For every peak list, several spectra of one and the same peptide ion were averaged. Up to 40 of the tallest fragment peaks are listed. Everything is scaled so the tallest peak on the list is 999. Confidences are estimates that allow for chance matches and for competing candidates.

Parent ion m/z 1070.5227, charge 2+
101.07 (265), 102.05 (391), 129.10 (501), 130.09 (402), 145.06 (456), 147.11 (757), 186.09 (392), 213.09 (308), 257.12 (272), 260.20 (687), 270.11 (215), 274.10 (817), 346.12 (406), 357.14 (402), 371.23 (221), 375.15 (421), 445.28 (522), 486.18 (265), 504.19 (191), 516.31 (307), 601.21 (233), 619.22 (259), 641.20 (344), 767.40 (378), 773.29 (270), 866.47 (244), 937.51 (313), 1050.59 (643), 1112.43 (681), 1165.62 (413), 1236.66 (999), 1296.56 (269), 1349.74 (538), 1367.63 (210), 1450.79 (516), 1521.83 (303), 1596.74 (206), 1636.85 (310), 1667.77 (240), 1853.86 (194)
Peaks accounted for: 147.11 y1 +K, 260.20 y2 +I, 445.28 y4 +GQ, 516.31 y5 +A, 1165.62 y12, 1236.66 y13 +A, 1349.74 y14 +I, 1450.79 y15 +T, 1521.83 y16 +A, 1636.85 y17 +D, 145.06 b2 +SG, 274.10 b3 +E, 375.15 b4 +T, 504.19 b5 +E, 619.22 b6 +D, 1112.43 b11, 1296.56 b13 +LA, 129.10 y1-H2O, 130.09 y1-NH3, 371.23 y3-NH3, 357.14 b4-H2O, 486.18 b5-H2O, 601.21 b6-H2O, 773.29 b8-H2O, 186.09 internal-GQ, 257.12 internal-AGQ, 346.12 internal-TED, 101.07 imm Q, 102.05 imm E
First choice: SGETEDATIADLAVGTAAGQIK and a sodium ion in place of a proton (+21.982 Da), position not fixed by the fragments (99%)
From protein: Enolase (eno, P0A6P9); Residues: 372-393; Taxon: Escherichia coli

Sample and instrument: The biological source of the sample is Escherichia coli. For these spectra the fragmentation method was HCD.